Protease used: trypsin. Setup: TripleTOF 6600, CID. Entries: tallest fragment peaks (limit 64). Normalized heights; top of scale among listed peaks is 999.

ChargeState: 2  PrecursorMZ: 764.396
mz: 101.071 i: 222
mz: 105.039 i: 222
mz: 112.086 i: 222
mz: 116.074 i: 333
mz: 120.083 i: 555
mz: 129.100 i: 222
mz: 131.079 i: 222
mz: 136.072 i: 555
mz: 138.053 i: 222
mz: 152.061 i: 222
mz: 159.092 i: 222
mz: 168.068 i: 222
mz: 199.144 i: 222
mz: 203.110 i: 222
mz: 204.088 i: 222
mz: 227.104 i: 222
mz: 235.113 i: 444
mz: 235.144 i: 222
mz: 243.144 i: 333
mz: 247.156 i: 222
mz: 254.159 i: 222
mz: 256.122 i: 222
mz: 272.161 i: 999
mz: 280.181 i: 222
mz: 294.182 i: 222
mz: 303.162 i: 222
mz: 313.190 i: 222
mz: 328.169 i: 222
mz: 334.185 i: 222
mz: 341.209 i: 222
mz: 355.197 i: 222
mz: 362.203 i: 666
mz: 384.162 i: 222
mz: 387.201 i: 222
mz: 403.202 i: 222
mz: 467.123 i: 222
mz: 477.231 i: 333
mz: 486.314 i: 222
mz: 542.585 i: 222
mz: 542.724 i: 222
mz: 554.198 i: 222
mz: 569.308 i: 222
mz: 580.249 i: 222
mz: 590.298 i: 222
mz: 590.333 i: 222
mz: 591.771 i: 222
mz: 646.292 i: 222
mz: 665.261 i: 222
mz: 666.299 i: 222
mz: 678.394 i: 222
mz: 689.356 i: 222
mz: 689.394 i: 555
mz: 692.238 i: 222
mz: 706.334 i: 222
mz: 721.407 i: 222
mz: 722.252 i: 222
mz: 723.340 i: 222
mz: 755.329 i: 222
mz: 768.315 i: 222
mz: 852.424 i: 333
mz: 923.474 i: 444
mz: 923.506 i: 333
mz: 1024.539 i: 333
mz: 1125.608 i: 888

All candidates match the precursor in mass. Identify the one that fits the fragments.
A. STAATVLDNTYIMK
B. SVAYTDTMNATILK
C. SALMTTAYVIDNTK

The answer is C.

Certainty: 0.98
Matched peaks: b3 272.161; y3 362.203; y6 689.394; y8 923.474; y4 477.231; y9 1024.539; a2 131.079; b4 403.202